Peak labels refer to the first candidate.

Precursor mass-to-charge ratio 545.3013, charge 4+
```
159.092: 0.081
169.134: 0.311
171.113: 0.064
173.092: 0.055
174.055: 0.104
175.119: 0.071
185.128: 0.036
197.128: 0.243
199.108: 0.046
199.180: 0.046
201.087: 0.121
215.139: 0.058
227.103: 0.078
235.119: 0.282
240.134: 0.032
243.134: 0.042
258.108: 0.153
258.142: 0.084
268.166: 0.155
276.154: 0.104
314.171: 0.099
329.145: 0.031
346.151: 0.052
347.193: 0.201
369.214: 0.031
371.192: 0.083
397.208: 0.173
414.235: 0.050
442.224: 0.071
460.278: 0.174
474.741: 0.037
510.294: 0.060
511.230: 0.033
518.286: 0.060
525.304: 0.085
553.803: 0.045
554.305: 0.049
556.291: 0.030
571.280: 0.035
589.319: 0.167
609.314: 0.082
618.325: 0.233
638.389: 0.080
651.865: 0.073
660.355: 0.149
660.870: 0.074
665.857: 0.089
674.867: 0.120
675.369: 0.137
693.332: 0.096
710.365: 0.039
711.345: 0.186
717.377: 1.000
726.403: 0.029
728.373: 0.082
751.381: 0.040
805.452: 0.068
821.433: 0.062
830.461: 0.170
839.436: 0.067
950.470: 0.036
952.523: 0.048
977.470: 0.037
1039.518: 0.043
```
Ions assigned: y2 = 276.154 | y3 = 347.193 | y4 = 460.278 | y5 = 589.319 | y6 = 660.355 | y7 = 717.377 | y8 = 830.461 | b2 = 235.119 | b4 = 511.230 | b6 = 711.345 | b7 = 839.436 | b9++ = 518.286 | b10++ = 553.803 | b11++ = 618.325 | b12++ = 674.867 | y2-H2O = 258.142 | b3-H2O = 346.151 | b6-H2O = 693.332 | b7-H2O = 821.433 | b11-H2O++ = 609.314 | b12-H2O++ = 665.857 | internal PV-CO = 169.134 | internal VA = 171.113 | internal AE-CO = 173.092 | internal LA = 185.128 | internal PV = 197.128 | internal PE-CO = 199.108 | internal AE = 201.087 | internal EL-CO = 215.139 | internal PE = 227.103 | internal EL = 243.134 | internal GAE = 258.108 | internal PVA = 268.166 | internal AEL = 314.171 | internal LGAE = 371.192 | internal PVAE = 397.208 | internal PVAEL = 510.294 | b10++ isotope = 554.305 | b12++ isotope = 675.369
Match: HPEFTVKPVAELLGAELAEK - secure
Mods: none; Molecular formula: C100H160N24O30; Monoisotopic mass: 2177.1732 Da; Precursor error: +1.3 ppm; Cleavages seen: 14 of 19; Protein match: Methyltransferase, RsmB/NOP family (MXAN_2578, Q1D976); Organism: Myxococcus xanthus; Observed mass: 2177.176 Da

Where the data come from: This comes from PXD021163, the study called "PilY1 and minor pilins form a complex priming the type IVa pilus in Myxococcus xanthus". The origin of the sample is Myxococcus xanthus DK 1622. Conditions of this sample: strain: DK1622 derivative. The digestion used trypsin. What were the spectra measured on? Q Exactive.